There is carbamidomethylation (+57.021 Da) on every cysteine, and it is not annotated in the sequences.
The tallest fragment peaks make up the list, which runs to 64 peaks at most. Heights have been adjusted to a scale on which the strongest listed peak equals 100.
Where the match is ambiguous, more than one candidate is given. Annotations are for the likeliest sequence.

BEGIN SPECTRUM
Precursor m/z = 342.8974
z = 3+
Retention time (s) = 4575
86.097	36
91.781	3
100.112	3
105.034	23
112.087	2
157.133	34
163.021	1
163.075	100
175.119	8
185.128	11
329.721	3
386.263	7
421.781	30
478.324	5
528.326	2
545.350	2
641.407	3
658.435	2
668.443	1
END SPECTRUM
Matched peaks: 175.119 is y1 +R, 545.350 is y4 +TLR, 658.435 is y5 +L, 329.721 is y5^2+, 386.263 is y6^2+ +I, 421.781 is y7^2+ +A, 478.324 is y8^2+ +L, 185.128 is b2 +AL, 528.326 is y4-17, 641.407 is y5-17, 157.133 is a2, 86.097 is immonium L/I, 112.087 is immonium R-17
Matches:
#1 ALAILTLRR	secure
Modified residues: none; Error: -0.6 ppm; Cleavages seen: 6 of 8; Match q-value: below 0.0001; Precursor neutral mass: 1025.670 Da; Order not shown by the fragments: T6-R8

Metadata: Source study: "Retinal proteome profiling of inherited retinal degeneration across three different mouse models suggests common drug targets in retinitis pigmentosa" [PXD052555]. Organism(s): Mus musculus. Experimental condition: material: retina; genotype: wild type; health: healthy; time: postnatal day 38; setting: dark rearing to postnatal day 28, then cyclic light rearing for 9 days; sex: female. The enzyme used for digestion was trypsin. The measurements used Q Exactive as the mass spectrometer and HCD for fragmentation.